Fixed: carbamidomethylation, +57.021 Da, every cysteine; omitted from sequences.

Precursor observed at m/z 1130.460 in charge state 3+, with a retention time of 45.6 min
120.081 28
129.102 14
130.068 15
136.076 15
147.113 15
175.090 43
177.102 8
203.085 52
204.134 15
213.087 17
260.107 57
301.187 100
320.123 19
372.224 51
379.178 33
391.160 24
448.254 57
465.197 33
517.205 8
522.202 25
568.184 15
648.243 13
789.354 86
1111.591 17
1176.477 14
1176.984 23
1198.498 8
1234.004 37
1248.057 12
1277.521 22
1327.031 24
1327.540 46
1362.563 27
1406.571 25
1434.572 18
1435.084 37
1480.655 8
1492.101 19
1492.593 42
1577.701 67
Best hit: MAGFDGSAWDEEEEEPPDHQYYNDFPGKE, 90%
Mods: none
Formula: C149H197N35O55S
Calculated monoisotopic mass: 3388.3415 Da
Explained intensity: 56%
Bonds covered: 8 of 28
Protein match: SHC-transforming protein 1 (SHC1, P29353)
Protein positions: 329-357
Protein's organism: Homo sapiens
Order not shown by the fragments: M1-A2, G6-S7, E11-E29
Marked peaks:
120.081 28 immonium F
129.102 14 n/a
130.068 15 y2-NH3^2+
136.076 15 immonium Y
147.113 15 n/a
175.090 43 a2
177.102 8 n/a
203.085 52 b2
204.134 15 n/a
213.087 17 n/a
260.107 57 b3
301.187 100 n/a
320.123 19 internal GFD
372.224 51 n/a
379.178 33 n/a
391.160 24 internal AGFD
448.254 57 n/a
465.197 33 n/a
517.205 8 n/a
522.202 25 b5
568.184 15 n/a
648.243 13 b7-H2O
789.354 86 y7-NH3
1111.591 17 n/a
1176.477 14 y19^2+
1176.984 23 y19^2+ iso1
1198.498 8 n/a
1234.004 37 y20^2+
1248.057 12 n/a
1277.521 22 n/a
1327.031 24 y21^2+
1327.540 46 y21^2+ iso1
1362.563 27 y22^2+
1406.571 25 n/a
1434.572 18 y24^2+
1435.084 37 y24^2+ iso1
1480.655 8 n/a
1492.101 19 y25^2+
1492.593 42 y25^2+ iso1
1577.701 67 n/a

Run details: The material is from Homo sapiens. Fragmentation type: HCD.